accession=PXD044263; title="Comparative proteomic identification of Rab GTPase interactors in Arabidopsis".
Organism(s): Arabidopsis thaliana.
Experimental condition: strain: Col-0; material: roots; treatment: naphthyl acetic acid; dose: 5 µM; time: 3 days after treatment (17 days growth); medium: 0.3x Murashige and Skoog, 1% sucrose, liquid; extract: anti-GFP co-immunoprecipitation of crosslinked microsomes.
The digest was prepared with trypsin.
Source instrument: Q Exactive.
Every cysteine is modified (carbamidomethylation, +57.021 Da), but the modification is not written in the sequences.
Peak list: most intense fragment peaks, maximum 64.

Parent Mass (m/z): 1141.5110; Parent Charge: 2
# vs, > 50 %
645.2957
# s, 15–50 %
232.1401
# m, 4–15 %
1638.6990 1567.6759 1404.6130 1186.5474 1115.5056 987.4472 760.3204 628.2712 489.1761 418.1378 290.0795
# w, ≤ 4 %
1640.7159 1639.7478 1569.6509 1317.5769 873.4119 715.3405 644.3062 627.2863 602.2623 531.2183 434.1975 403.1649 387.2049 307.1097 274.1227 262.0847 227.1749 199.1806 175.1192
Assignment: ILCEQAYSMAQNLDPNSDGR
Confidence: almost certain
Modified residues: only the fixed ones | Precursor mass error: -1.3 ppm | Cleavages seen: 15 of 19 | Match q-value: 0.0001 | Neutral mass: 2281.007 Da | Order not shown by the fragments: E4-Q5, P15-N16, S17-D18
Marked peaks: 645.30 = y6 | 232.14 = y2 | 1404.61 = y13 | 418.14 = internal CEQ | 1186.55 = y11 | 1567.68 = y14 | 290.08 = internal CE | 628.27 = y6-NH3 | 760.32 = y7 | 987.45 = y9 | 489.18 = internal CEQA | 1115.51 = y10 | 1317.58 = y12 | 531.22 = y5-NH3 | 199.18 = a2 | 387.20 = b3 | 227.17 = b2 | 873.41 = y8 | 403.16 = internal LCE | 274.12 = internal LC | 434.20 = y4 | 715.34 = b6 | 175.12 = y1 | 262.08 = internal CE-CO | 644.31 = b5